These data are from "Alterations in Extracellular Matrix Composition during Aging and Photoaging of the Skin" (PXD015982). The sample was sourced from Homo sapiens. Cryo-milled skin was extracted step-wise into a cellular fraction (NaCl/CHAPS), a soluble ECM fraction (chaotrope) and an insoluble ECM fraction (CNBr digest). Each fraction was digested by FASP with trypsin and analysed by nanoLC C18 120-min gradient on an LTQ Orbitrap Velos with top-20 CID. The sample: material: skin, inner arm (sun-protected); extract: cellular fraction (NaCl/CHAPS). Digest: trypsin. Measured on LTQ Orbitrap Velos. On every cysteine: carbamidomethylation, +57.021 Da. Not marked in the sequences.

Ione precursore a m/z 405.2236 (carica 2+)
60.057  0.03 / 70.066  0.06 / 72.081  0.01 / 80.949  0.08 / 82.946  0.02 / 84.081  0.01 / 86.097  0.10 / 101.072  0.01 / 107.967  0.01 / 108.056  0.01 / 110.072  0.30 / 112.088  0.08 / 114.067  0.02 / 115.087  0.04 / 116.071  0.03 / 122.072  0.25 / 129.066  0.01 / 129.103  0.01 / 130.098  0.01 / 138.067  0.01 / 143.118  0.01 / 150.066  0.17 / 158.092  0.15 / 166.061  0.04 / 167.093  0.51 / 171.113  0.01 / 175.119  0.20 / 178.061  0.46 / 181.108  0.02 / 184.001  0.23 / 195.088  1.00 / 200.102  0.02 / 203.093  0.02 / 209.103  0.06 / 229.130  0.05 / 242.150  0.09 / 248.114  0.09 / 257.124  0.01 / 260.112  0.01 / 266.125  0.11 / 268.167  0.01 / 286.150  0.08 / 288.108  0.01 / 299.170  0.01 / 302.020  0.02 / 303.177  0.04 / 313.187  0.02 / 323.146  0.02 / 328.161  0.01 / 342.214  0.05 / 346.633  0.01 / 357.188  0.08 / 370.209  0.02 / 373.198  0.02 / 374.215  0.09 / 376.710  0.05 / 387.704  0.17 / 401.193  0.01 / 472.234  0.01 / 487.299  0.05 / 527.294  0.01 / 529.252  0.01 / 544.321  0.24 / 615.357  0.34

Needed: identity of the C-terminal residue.
Arginine, written R.

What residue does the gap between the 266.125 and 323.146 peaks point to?
The difference is 57.021, which corresponds to glycine (G), residue mass 57.021.

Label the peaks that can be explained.
86.097	imm. L/I
101.072	internal AG-CO
110.072	imm. H
112.088	imm. R-NH3
129.066	internal AG
143.118	internal GL-CO
158.092	y1-NH3
167.093	a2
171.113	internal GL
175.119	y1
181.108	internal HA-CO
195.088	b2
200.102	internal AGA
209.103	internal HA
229.130	y2-NH3
242.150	internal AGL
248.114	b3-H2O
266.125	b3
286.150	y3-NH3
299.170	internal GLAG
303.177	y3
313.187	internal AGLA
323.146	b4
357.188	y4-NH3
374.215	y4
376.710	y8(2+)
487.299	y5
527.294	y6-NH3
544.321	y6
615.357	y7

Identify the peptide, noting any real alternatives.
{"GHAGLAGAR": "99%"}

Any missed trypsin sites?
No, none.